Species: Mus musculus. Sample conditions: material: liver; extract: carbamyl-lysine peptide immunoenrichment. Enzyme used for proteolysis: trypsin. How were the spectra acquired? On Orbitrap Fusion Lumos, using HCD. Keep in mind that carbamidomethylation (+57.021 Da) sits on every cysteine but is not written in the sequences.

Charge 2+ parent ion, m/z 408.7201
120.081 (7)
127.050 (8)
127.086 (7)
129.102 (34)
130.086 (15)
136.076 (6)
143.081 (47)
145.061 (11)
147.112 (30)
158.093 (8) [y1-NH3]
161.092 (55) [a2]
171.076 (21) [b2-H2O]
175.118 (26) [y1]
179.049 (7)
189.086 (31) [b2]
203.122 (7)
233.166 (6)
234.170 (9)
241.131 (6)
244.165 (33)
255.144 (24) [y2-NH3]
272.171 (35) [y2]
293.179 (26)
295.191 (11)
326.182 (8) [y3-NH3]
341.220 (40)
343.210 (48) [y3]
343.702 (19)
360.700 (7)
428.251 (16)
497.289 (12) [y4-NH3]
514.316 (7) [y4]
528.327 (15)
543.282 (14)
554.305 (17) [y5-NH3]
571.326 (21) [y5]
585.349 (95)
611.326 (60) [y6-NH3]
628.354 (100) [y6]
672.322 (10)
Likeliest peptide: STGGK(carb)APR
Reliability: 90%
Theoretical neutral mass: 815.4250 Da